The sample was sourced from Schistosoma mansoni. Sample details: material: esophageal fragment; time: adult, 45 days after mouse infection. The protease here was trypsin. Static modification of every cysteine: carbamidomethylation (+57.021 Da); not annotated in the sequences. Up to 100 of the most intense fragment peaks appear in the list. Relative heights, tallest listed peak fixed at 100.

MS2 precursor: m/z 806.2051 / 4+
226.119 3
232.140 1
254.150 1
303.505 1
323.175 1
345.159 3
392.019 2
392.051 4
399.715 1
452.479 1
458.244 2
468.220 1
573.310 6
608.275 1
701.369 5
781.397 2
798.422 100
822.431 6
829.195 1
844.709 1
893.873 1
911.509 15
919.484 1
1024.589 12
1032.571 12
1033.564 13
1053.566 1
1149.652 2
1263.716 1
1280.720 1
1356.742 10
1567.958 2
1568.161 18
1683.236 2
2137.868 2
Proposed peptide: AICILNHPIPNIKNALSSQIIIPQNQVGR, 0.90
Elemental formula: C142H241N43O40S; Theoretical neutral mass: 3220.7867 Da; Bond coverage: 12 of 28; Protein match: Rab GDP dissociation inhibitor (G4VC25); Residues: 305-333; Observed mass: 3220.791 Da; Residues whose order the peaks leave open: A1-C3, L5-H7, P10-I12, K13-I20, N25-V27, G28-R29
Fragment ions: 798.422 -> y7+; 911.509 -> y8+; 1032.571 -> b9+; 1024.589 -> y9+; 1356.742 -> b12+; 822.431 -> b7+; 573.310 -> y5+; 701.369 -> y6+; 226.119 -> int(PQ); 345.159 -> b3+; 781.397 -> y7-NH3+; 458.244 -> b4+; 232.140 -> y2+; 919.484 -> b8+; 468.220 -> int(PQNQ); 399.715 -> y7++